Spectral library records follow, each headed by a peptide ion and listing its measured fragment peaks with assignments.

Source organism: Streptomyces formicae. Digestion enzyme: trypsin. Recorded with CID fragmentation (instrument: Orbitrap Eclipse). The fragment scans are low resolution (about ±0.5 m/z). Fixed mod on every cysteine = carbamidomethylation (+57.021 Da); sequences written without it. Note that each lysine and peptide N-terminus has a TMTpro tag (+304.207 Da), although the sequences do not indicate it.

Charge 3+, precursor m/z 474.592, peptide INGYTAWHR
#1 175.04/9 <y1>
#2 249.60/6 <y3(2+)>
#3 285.04/8
#4 295.15/8 <y2-NH3>
#5 299.67/6
#6 312.15/20 <y2>
#7 335.61/24 <y5(2+) or y8(3+)>
#8 336.30/8
#9 340.12/5
#10 353.75/11
#11 354.16/8
#12 362.62/7
#13 366.15/10
#14 375.25/22
#15 375.76/5
#16 376.70/6 <b4(2+)>
#17 394.69/24
#18 395.20/14
#19 408.72/52
#20 409.22/28
#21 417.80/19
#22 418.35/40 <b1>
#23 427.17/33 <b5(2+)>
#24 439.16/15
#25 439.65/33
#26 445.69/12 <y7(2+)>
#27 446.32/11
#28 451.40/21
#29 453.81/35 <b6-H2O(2+)>
#30 454.26/14
#31 458.35/16
#32 459.74/18
#33 462.82/42 <b6(2+)>
#34 463.33/19
#35 465.23/12
#36 465.81/32
#37 468.68/100 <parent-H2O(3+)>
#38 498.27/45 <y3>
#39 515.34/10 <b2-NH3>
#40 524.32/8
#41 532.38/10 <b2>
#42 569.35/38 <y4>
#43 570.24/9 <y4 M+1>
#44 582.34/26
#45 583.26/9
#46 589.45/51 <b3>
#47 616.51/8
#48 624.32/12 <b8(2+)>
#49 632.35/10
#50 632.83/8
#51 633.31/18
#52 633.88/16
#53 670.35/51 <y5>
#54 671.40/11 <y5 M+1>
#55 673.43/8
#56 679.41/13
#57 752.44/28 <b4>
#58 753.28/6 <b4 M+1>
#59 787.44/5
#60 790.52/8
#61 791.56/11
#62 792.46/10
#63 793.42/7
#64 853.59/6 <b5>
Chance of being right: 0.99

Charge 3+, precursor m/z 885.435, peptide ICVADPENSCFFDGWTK
#1 418.27/14 <b1>
#2 451.28/42 <y1>
#3 452.21/10 <y1 M+1>
#4 552.38/100 <y2>
#5 553.37/20 <y2 M+1>
#6 671.33/8
#7 691.36/30
#8 691.83/11
#9 738.34/16 <y3>
#10 739.42/8 <y3 M+1>
#11 748.47/19 <b4>
#12 754.32/10
#13 777.55/8 <y4-H2O>
#14 783.99/11
#15 795.50/19 <y4>
#16 804.63/10
#17 805.17/12
#18 819.41/19
#19 824.88/42
#20 825.46/37
#21 833.43/43
#22 840.62/12
#23 850.30/8
#24 850.71/9
#25 855.58/9
#26 859.52/21
#27 863.50/58 <b5>
#28 864.39/38 <b5 M+1>
#29 864.96/9
#30 867.46/12
#31 867.96/21
#32 868.56/10
#33 873.59/25
#34 874.12/9
#35 901.48/20
#36 910.47/17 <y5>
#37 959.37/20
#38 959.79/11
#39 1018.62/39
#40 1019.52/10
#41 1038.58/31
#42 1051.93/17
#43 1052.44/48 <b15(2+)>
#44 1053.01/37
#45 1089.50/10 <b7>
#46 1094.27/9
#47 1102.40/9
#48 1102.97/37 <b16(2+)>
#49 1103.56/30
#50 1118.53/11
#51 1161.66/15
#52 1203.59/11 <b8>
#53 1204.60/14 <y7>
#54 1248.10/8
#55 1249.55/8
#56 1250.11/9
#57 1250.73/28
#58 1251.15/8
#59 1274.76/33
#60 1275.74/12
#61 1381.65/25
#62 1382.62/9
#63 1450.62/8 <b10>
#64 1500.72/12
Chance of being right: 0.99

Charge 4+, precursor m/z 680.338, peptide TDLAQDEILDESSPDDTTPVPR
#1 272.22/14 <y2>
#2 353.24/9 <y3-H2O or b4(2+)>
#3 431.74/10
#4 468.32/95 <y4>
#5 469.30/18 <y4 M+1>
#6 474.79/11
#7 481.33/20
#8 499.28/47 <y9(2+)>
#9 499.82/13
#10 533.79/10
#11 538.79/10
#12 539.40/55 <b7(2+)>
#13 542.77/51 <y10(2+)>
#14 543.33/15
#15 568.79/10
#16 569.39/12 <y5>
#17 577.46/8 <y11-H2O(2+)>
#18 586.35/15 <y11(2+)>
#19 586.89/7
#20 587.36/9
#21 589.36/8
#22 595.28/21
#23 595.87/100 <b8(2+)>
#24 596.52/22
#25 599.26/7
#26 605.28/8
#27 617.37/13
#28 629.89/23
#29 634.36/20 <b3>
#30 636.32/10
#31 645.42/17
#32 650.86/13 <y12(2+)>
#33 651.50/11
#34 652.37/71 <b9(2+) or y6-H2O>
#35 653.05/33
#36 662.35/52
#37 663.34/26
#38 671.23/10
#39 705.46/20 <b4>
#40 708.32/26 <y13(2+)>
#41 708.83/13
#42 739.08/11
#43 745.26/40
#44 751.13/27
#45 755.87/12
#46 756.41/8
#47 764.87/32 <y14(2+)>
#48 765.40/35
#49 774.40/22 <b11(2+)>
#50 774.93/15
#51 808.87/7 <b12-H2O(2+)>
#52 817.88/50 <b12(2+)>
#53 818.50/37
#54 821.43/14 <y15(2+)>
#55 833.45/14 <b5>
#56 852.44/18 <b13-H2O(2+)>
#57 853.00/17
#58 861.47/10 <b13(2+)>
#59 943.39/9 <y17(2+)>
#60 948.40/8 <b6>
#61 997.49/16 <y9>
#62 1076.45/18
#63 1077.49/15
#64 1190.64/10 <b8>
Chance of being right: 0.99

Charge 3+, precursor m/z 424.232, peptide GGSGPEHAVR
#1 175.09/13 <y1>
#2 227.08/7
#3 241.61/32 <y4(2+)>
#4 242.08/6
#5 273.14/6
#6 274.14/8 <y2>
#7 306.14/5 <y5(2+)>
#8 323.15/6
#9 336.59/7
#10 345.19/38 <y3>
#11 346.19/7
#12 354.68/30 <y6(2+)>
#13 355.14/7
#14 362.23/5 <b1>
#15 370.71/6
#16 371.13/4
#17 371.72/35
#18 372.32/6
#19 383.25/16 <y7(2+)>
#20 383.85/9
#21 384.69/5
#22 394.28/5
#23 395.15/6 <b6(2+)>
#24 397.71/13
#25 402.20/8
#26 403.47/7
#27 406.22/24
#28 407.14/9
#29 409.02/9
#30 409.36/6
#31 412.22/26
#32 412.59/16
#33 413.07/10
#34 414.26/6
#35 415.23/51
#36 415.75/11
#37 417.83/13
#38 418.28/100 <parent-H2O(3+)>
#39 449.71/11
#40 463.75/37 <b7(2+)>
#41 464.34/7
#42 482.27/43 <y4>
#43 483.28/7 <y4 M+1>
#44 499.28/16 <b8(2+)>
#45 506.30/12 <b3>
#46 519.30/5
#47 522.24/8
#48 539.77/5
#49 548.18/5
#50 548.74/12 <b9(2+)>
#51 549.23/10
#52 555.74/11
#53 556.29/8
#54 556.70/7
#55 557.29/19
#56 557.72/7
#57 558.34/7
#58 558.78/8
#59 563.29/55 <b4>
#60 564.38/8 <b4 M+1>
#61 593.37/5
#62 611.31/12 <y5>
#63 708.32/6 <y6>
#64 789.42/19 <b6>
Chance of being right: 0.99

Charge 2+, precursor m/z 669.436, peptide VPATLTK
#1 305.18/7
#2 376.24/20 <a1>
#3 377.24/2
#4 404.28/61 <b1>
#5 405.11/3 <b1 M+1>
#6 431.10/4
#7 433.19/4
#8 442.23/32
#9 442.81/8
#10 451.30/9 <y1>
#11 475.36/3
#12 476.27/2
#13 477.73/5
#14 491.17/4
#15 508.34/8
#16 526.68/11
#17 527.23/8
#18 552.35/6 <y2>
#19 562.22/15
#20 562.79/5
#21 572.22/2 <b3>
#22 597.42/3
#23 623.33/4
#24 627.46/2
#25 628.75/4
#26 634.22/11
#27 634.65/10
#28 636.51/3
#29 638.70/2
#30 643.28/6
#31 648.29/5
#32 648.78/3
#33 651.32/7
#34 651.86/4
#35 654.75/2
#36 657.48/5
#37 660.37/8 <parent-H2O(2+)>
#38 660.87/6
#39 703.92/4
#40 766.55/4 <y4>
#41 786.49/5 <b5>
#42 813.29/3
#43 837.41/3 <y5>
#44 862.59/3
#45 863.59/5
#46 883.43/14
#47 884.38/4
#48 887.51/3 <b6>
#49 926.46/3
#50 934.58/100 <y6>
#51 935.55/12 <y6 M+1>
#52 1052.46/2
#53 1105.64/3
#54 1108.57/3
#55 1123.48/16
#56 1124.47/9
#57 1176.70/10
#58 1177.62/17
#59 1178.59/9
#60 1179.60/6
#61 1180.60/11
#62 1181.66/9
#63 1182.65/10
#64 1183.66/9
Chance of being right: 0.95